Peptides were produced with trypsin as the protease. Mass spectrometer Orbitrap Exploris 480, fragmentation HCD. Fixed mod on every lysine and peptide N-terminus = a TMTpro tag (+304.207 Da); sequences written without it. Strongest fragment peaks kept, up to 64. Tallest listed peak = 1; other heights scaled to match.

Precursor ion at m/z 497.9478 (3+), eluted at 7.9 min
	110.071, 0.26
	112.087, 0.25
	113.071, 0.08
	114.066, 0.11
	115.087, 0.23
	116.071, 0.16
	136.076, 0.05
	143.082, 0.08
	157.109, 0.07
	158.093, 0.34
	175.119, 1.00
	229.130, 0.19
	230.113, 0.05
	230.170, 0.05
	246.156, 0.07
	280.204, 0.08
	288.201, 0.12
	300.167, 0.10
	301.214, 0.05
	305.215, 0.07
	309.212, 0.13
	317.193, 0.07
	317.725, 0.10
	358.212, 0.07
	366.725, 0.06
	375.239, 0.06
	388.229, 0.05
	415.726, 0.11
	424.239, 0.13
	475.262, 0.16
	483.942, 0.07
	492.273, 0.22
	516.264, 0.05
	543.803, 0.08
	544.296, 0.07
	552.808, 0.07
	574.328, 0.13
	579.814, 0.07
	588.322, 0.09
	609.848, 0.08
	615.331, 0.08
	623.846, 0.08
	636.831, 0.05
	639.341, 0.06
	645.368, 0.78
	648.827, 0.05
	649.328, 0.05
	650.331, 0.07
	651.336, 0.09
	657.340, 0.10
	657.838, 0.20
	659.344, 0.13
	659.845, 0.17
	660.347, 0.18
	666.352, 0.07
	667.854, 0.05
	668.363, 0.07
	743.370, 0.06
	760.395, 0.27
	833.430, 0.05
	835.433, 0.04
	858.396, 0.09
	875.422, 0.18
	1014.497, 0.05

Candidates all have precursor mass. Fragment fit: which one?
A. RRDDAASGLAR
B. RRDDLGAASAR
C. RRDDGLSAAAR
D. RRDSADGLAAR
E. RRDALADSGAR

RRDDGLSAAAR, listed as C. b and y ions matched: 11 for A, 11 for B, 15 for C, 10 for D and 8 for E.

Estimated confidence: 0.99
Assigned peaks: 112.087 is imm R-NH3, 115.087 is internal AA-CO, 143.082 is internal AA, 157.109 is y1-H2O, 158.093 is y1-NH3, 175.119 is y1, 229.130 is y2-NH3, 230.113 is internal SAA, 246.156 is y2, 300.167 is y3-NH3, 305.215 is cleaved tag, 309.212 is b2(2+), 317.193 is y3, 358.212 is b3-NH3(2+), 366.725 is b3(2+), 388.229 is y4, 415.726 is b4-NH3(2+), 424.239 is b4(2+), 475.262 is y5, 492.273 is precursor-NH3(3+), 516.264 is y10(2+), 543.803 is b7-H2O(2+), 544.296 is b7-NH3(2+), 552.808 is b7(2+), 579.814 is b8-NH3(2+), 588.322 is b8(2+), 615.331 is b9-NH3(2+), 623.846 is b9(2+), 645.368 is y7, 743.370 is y8-NH3, 760.395 is y8, 858.396 is y9-NH3, 875.422 is y9, 1014.497 is y10-NH3